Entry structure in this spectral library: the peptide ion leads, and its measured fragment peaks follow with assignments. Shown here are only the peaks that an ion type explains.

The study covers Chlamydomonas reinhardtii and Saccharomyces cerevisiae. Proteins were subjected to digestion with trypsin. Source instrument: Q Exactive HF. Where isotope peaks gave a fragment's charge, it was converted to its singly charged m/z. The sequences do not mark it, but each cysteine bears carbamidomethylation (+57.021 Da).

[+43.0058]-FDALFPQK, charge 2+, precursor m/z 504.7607
70.066 30 imm(P)
84.045 6 imm(Q-NH3)
84.081 16 imm(K-NH3)
86.097 100 imm(L/I)
101.071 7 imm(Q)
120.081 59 imm(F)
129.102 27 y1-H2O
130.086 8 y1-NH3
147.113 17 y1
163.087 23 a1
191.081 9 b1
258.145 6 y2-NH3
306.109 12 b2
372.224 37 y3
377.146 7 b3
519.291 8 y4
Confidence: 0.85

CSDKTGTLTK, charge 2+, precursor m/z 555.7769
84.081 58 imm(K-NH3)
86.097 25 imm(L/I)
129.102 100 y1-H2O
130.086 41 y1-NH3
133.044 28 a1
147.113 100 y1
220.076 24 a2
230.150 17 y2-H2O
248.070 15 b2
248.161 70 y2
361.245 7 y3
363.096 20 b3
519.314 17 y5
546.769 12 precursor-H2O²⁺
592.238 9 b5
620.363 27 y6
732.302 10 b7-H2O
748.452 7 y7
750.306 12 b7
863.491 12 y8
Confidence: 0.99